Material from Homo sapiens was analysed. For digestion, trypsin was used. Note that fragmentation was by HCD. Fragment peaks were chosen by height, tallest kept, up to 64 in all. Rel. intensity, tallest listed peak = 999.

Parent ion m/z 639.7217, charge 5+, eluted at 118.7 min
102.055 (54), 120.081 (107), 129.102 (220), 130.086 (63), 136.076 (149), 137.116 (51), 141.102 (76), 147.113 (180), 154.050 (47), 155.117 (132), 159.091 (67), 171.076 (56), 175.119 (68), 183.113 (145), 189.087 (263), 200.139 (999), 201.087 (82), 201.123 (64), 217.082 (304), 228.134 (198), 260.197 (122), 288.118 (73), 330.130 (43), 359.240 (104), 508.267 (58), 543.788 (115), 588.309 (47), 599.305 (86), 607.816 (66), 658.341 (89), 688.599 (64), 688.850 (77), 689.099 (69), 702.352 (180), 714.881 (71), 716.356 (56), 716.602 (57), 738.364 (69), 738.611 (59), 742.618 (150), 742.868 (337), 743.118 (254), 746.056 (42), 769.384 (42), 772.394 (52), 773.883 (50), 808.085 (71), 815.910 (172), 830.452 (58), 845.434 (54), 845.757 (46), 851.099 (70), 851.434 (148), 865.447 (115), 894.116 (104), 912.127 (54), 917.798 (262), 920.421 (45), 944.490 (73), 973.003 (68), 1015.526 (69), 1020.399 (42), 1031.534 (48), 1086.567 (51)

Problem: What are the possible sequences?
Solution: NISEAEEWYKSKVSDLTQAANKNNDALR
Match confidence: very high, 99%

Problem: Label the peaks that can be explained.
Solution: Imm-E = 102.06, Imm-Y = 136.08, Imm-W = 159.09, y(1) = 175.12, IS-H2O internal = 183.11, SE-CO internal = 189.09, a(2) = 200.14, EA internal = 201.09, IS internal = 201.12, SE internal = 217.08, b(2) = 228.13, SEA internal = 288.12, EAE internal = 330.13, y(3) = 359.24, y(9)^2 = 508.27, y(10)^2 = 543.79, y(5) = 588.31, y(11)-NH3^2 = 599.31, y(11)^2 = 607.82, y(12)^2 = 658.34, y(6) = 702.35, y(13)^2 = 714.88, y(20)^3 = 746.06, y(14)^2 = 772.39, b(13)-H2O^2 = 773.88, y(21)^3 = 808.09, y(15)^2 = 815.91, y(7) = 830.45, y(22)^3 = 851.10, y(22)^3 M+1 = 851.43, y(16)^2 = 865.45, y(23)^3 = 894.12, y(24)^3 = 917.80, y(8) = 944.49, y(18)^2 = 973.00, y(9) = 1015.53, y(10) = 1086.57

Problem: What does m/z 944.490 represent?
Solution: m/z 944.490 represents y(8), namely the last 8 residues (NKNNDALR), charge 1+.